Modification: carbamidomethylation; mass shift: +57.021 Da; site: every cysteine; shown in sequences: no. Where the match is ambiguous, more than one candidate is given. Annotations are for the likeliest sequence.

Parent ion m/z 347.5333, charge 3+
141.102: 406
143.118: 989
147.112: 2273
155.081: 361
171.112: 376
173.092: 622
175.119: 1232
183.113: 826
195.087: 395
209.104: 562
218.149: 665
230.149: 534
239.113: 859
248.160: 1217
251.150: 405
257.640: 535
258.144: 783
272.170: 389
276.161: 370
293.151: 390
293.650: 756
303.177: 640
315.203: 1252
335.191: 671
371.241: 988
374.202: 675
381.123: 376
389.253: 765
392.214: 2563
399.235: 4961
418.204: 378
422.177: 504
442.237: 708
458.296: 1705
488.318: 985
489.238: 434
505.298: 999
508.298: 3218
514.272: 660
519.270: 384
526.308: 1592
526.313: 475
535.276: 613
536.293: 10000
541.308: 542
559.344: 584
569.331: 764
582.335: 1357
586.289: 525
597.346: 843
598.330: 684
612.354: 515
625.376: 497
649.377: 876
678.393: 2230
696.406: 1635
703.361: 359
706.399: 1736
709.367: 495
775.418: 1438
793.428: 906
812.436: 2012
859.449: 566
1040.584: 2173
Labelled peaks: 147.112 (y1), 248.160 (y2), 335.191 (y3), 392.214 (y4), 505.298 (y5), 399.235 (b3), 536.293 (b4), 649.377 (b5), 706.399 (b6), 793.428 (b7), 230.149 (y2-H2O), 374.202 (y4-H2O), 519.270 (b4-NH3), 775.418 (b7-H2O), 371.241 (a3), 508.298 (a4), 1040.584 (parent), 143.118 (internal LG-CO), 171.112 (internal LG), 251.150 (internal HL), 258.144 (internal LGS)
Call: RIEHLGSTK
Match confidence: 99%
Next best: none in contention
Mods: none | Formula: C44H77N15O14 | Calculated mass: 1039.5774 Da | Mass error: +0.6 ppm | Explained intensity: 54% | From protein: Tensin-2 (TNS2, Q63HR2) | Location: 96-104 | Precursor neutral mass: 1039.578 Da | Residues whose order the peaks leave open: R1-E3

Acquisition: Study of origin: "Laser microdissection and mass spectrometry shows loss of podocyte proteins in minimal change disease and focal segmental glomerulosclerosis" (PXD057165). The specimen is from Homo sapiens. Recorded for this sample: material: kidney glomeruli (laser-microdissected, FFPE biopsy); clinical group: membranous nephropathy. Protein digestion was performed with trypsin. MS/MS acquired on Q Exactive.